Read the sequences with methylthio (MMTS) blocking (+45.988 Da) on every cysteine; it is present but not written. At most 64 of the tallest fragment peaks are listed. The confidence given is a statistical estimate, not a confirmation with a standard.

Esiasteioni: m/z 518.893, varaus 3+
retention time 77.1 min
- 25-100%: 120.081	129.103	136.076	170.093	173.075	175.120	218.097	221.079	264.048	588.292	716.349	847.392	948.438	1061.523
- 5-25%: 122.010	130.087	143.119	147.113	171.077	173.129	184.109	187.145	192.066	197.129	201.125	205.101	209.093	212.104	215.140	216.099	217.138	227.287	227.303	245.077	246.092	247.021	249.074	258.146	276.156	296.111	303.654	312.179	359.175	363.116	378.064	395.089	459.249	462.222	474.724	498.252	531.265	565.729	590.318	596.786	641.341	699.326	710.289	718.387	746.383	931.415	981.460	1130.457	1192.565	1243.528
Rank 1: VCNMLTMQEFHR
Estimated confidence: firm
Mods: only the fixed ones
Formula: C64H103N19O18S4
Explained intensity: 61%
Backbone bonds with an ion: 10 of 11
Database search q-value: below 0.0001
Order not fixed by the main ion series: V1-C2
Fragment ions:
120.081	Imm-F
175.120	y1
187.145	int. LT-CO
197.129	int. LT-H2O
215.140	int. LT
218.097	int. NM-CO
221.079	a2
246.092	int. NM
249.074	b2
264.048	int. CN
312.179	y2
359.175	int. NML
363.116	b3
395.089	int. CNM
459.249	y3
474.724	y7++
531.265	y8++
588.292	y4
596.786	y9++
699.326	y5-NH3
716.349	y5
847.392	y6
931.415	y7-NH3
948.438	y7
1061.523	y8
1192.565	y9

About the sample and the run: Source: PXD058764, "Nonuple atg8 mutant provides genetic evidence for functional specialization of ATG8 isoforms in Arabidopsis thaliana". The sample was prepared from Arabidopsis thaliana. Sample details: strain: Col-0; material: seedlings, 7-day-old; extract: streptavidin pull-down of biotinylated proteins, on-bead trypsin digest. Proteins were subjected to digestion with trypsin. Instrument = Orbitrap Exploris 480; fragmentation = HCD.